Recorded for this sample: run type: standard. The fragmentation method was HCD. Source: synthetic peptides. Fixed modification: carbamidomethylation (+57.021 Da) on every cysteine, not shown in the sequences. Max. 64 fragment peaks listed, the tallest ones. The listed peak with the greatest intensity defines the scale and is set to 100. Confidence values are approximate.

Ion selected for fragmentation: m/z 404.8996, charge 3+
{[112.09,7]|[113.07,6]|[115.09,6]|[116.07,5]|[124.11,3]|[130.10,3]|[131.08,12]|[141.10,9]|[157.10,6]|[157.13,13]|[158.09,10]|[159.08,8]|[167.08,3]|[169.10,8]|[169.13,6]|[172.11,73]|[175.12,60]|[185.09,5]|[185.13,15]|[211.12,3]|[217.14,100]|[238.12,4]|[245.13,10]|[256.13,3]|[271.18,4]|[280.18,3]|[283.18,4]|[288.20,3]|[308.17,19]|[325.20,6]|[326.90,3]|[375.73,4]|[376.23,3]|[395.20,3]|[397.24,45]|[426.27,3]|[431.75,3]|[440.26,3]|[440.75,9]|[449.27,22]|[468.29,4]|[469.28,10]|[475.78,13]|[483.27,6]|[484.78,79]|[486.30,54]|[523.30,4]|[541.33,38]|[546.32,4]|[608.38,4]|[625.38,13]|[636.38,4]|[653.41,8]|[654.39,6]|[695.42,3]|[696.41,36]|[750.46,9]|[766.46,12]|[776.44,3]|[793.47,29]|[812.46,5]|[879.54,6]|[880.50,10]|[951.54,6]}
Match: MLASPARPTLR
Est. probability: 99%
Order not fixed by the main ion series: S4-R7, P8-T9
Assignments:
175.12,y1
288.20,y2
486.30,y4
449.27,y8²⁺
484.78,y9²⁺
541.33,y10²⁺
245.13,b2
158.09,y1-NH3
271.18,y2-NH3
468.29,y4-H2O
469.28,y4-NH3
625.38,y5-NH3
696.41,y6-NH3
793.47,y7-NH3
397.24,y7-NH3²⁺
880.50,y8-NH3
440.26,y8-H2O²⁺
440.75,y8-NH3²⁺
951.54,y9-NH3
475.78,y9-H2O²⁺
217.14,a2
131.08,int(AS-CO)
141.10,int(PA-CO)
157.10,int(SP-CO)
157.13,int(LA-CO)
159.08,int(AS)
167.08,int(SP-H2O)
169.10,int(PA)
185.09,int(SP)
185.13,int(LA)
238.12,int(ASP-H2O)
256.13,int(ASP)
325.20,int(PAR)
523.30,int(PARPT)
636.38,int(PARPTL)
112.09,immonium R-NH3